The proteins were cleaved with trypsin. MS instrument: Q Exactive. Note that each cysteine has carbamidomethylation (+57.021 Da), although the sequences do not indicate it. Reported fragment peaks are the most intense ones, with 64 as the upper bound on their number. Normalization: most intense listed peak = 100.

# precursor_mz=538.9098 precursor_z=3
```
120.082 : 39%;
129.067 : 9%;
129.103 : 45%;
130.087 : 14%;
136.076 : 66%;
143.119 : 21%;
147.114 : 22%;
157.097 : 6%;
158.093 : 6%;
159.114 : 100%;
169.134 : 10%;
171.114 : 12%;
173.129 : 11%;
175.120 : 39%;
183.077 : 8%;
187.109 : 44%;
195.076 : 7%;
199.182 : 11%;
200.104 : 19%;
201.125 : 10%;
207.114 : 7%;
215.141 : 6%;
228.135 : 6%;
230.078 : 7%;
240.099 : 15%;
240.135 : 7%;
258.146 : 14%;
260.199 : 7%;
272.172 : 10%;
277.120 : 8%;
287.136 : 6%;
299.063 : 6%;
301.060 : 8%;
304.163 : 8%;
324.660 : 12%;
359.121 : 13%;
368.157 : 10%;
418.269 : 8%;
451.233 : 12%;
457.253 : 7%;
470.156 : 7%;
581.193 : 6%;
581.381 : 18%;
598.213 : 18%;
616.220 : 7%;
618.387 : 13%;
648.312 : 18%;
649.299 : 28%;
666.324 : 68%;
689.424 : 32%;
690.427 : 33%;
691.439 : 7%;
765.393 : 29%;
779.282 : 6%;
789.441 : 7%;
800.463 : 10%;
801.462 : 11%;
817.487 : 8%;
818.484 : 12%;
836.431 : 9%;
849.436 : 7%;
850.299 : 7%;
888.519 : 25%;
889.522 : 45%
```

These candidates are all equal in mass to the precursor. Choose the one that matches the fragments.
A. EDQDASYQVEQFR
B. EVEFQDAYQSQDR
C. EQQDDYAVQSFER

The answer is C, EQQDDYAVQSFER.

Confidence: 99%
Fragment assignments: imm F (120.082) | imm Y (136.076) | y1-NH3 (158.093) | y1 (175.120) | b2-H2O (240.099) | y2-NH3 (287.136) | y2 (304.163) | y5-H2O^2 (324.660) | internal-QDD (359.121) | b3-H2O (368.157) | y3 (451.233) | b5-H2O (598.213) | b5 (616.220) | y5-H2O (648.312) | y5-NH3 (649.299) | y5 (666.324) | y6 (765.393) | b6 (779.282) | y7 (836.431)